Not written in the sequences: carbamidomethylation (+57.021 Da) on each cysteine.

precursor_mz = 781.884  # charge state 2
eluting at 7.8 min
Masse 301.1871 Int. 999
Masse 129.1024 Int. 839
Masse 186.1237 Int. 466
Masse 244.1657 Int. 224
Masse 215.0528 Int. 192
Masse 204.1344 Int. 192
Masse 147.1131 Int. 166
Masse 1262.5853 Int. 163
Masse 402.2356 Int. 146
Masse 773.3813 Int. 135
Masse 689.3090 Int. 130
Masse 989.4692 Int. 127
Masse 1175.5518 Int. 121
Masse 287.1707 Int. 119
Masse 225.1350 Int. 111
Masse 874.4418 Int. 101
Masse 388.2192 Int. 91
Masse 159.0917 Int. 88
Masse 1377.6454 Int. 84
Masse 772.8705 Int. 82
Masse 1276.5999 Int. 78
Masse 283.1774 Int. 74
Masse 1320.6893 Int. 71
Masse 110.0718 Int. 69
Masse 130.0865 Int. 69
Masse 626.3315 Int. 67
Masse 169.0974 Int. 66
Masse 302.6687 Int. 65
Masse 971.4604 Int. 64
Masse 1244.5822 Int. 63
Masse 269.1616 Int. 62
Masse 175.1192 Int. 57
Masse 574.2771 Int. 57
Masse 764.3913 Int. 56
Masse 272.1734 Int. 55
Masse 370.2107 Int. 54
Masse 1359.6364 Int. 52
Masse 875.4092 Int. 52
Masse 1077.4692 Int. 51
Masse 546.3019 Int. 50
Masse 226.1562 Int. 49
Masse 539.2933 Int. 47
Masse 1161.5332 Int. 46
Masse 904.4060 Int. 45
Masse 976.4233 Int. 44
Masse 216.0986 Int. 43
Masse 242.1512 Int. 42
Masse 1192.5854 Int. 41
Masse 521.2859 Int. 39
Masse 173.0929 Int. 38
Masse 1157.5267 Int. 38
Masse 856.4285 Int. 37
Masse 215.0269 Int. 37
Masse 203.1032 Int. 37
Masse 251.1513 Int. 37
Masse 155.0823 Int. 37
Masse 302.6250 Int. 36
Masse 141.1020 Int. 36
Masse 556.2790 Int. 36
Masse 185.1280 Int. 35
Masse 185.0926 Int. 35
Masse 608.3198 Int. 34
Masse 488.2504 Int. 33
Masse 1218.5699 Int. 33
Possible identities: {"GKTTWDTFSHTPGK": "confident"}
Modifications: none | Calculated monoisotopic mass: 1561.7525 Da | Cleavages seen: 11 of 13 | Taxon: Brachypodium distachyon
Assigned peaks: immonium H at 110.07 | y1-H2O at 129.10 | y1-NH3 at 130.09 | y1 at 147.11 | int(PG) at 155.08 | immonium W at 159.09 | b2-NH3 at 169.10 | int(TT-H2O) at 185.09 | b2 at 186.12 | int(TT) at 203.10 | y2 at 204.13 | b3-H2O at 269.16 | y3-H2O at 283.18 | b3 at 287.17 | y3 at 301.19 | b4-H2O at 370.21 | b4 at 388.22 | y4 at 402.24 | y5-H2O at 521.29 | y5 at 539.29 | y6-H2O at 608.32 | y6 at 626.33 | y8-H2O at 856.43 | y8 at 874.44 | y9-H2O at 971.46 | y9 at 989.47 | b10 at 1161.53 | y10 at 1175.55 | b11 at 1262.59 | y11 at 1276.60 | b12 at 1359.64 | y12 at 1377.65

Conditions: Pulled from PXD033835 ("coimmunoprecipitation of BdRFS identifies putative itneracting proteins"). Sample source (organism): Brachypodium distachyon. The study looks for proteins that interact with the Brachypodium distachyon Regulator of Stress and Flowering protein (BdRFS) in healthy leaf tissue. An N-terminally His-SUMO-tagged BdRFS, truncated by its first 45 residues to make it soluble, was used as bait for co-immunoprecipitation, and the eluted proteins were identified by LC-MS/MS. Sample conditions: material: leaf; health: healthy; extract: co-immunoprecipitation eluate, in-gel trypsin digest. Proteolysis was carried out with trypsin. Measured on Q Exactive HF (HCD).